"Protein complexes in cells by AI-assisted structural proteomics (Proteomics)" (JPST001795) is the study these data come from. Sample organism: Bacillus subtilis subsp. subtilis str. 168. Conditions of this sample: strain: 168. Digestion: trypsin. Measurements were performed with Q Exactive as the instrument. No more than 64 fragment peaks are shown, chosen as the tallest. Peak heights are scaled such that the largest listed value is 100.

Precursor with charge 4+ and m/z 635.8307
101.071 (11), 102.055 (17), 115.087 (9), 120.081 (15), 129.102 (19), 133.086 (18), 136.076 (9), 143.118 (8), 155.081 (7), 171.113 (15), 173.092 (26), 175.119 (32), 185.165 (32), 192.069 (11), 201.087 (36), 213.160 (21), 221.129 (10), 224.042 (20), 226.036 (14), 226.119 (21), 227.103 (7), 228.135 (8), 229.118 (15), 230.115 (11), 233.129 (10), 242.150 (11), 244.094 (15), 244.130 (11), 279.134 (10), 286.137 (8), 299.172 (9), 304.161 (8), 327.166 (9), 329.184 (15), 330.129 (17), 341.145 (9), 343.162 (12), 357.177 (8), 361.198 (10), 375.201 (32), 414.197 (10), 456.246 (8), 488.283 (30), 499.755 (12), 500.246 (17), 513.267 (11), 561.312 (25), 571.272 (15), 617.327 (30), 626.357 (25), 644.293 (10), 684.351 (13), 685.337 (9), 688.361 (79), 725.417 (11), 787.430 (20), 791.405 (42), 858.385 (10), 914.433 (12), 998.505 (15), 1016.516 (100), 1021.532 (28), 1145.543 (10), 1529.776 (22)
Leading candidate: AEELGAIIVDPSKTDDVVAEIAER
ID confidence: 0.99
Also possible: -
Error: -3.2 ppm; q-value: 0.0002; Protein match: (R,R)-butanediol dehydrogenase (bdhA, O34788); Location: 209-232; Taxon: Bacillus subtilis; Order not shown by the fragments: A1-E2, L4-A6, I8-D10, P11-V17
Peak assignments:
101.071 11 ?
102.055 17 imm. E
115.087 9 ?
120.081 15 ?
129.102 19 ?
133.086 18 ?
136.076 9 ?
143.118 8 ?
155.081 7 ?
171.113 15 ?
173.092 26 a2
175.119 32 y1
185.165 32 ?
192.069 11 ?
201.087 36 b2
213.160 21 ?
221.129 10 ?
224.042 20 ?
226.036 14 ?
226.119 21 ?
227.103 7 ?
228.135 8 ?
229.118 15 ?
230.115 11 ?
233.129 10 ?
242.150 11 internal LGA
244.094 15 ?
244.130 11 ?
279.134 10 ?
286.137 8 ?
299.172 9 ?
304.161 8 y2
327.166 9 ?
329.184 15 ?
330.129 17 b3
341.145 9 ?
343.162 12 ?
357.177 8 ?
361.198 10 ?
375.201 32 y3
414.197 10 ?
456.246 8 ?
488.283 30 y4
499.755 12 ?
500.246 17 ?
513.267 11 ?
561.312 25 ?
571.272 15 b6
617.327 30 y5
626.357 25 ?
644.293 10 ?
684.351 13 b7
685.337 9 ?
688.361 79 y6
725.417 11 ?
787.430 20 y7
791.405 42 ?
858.385 10 ?
914.433 12 ?
998.505 15 ?
1016.516 100 ?
1021.532 28 ?
1145.543 10 ?
1529.776 22 y14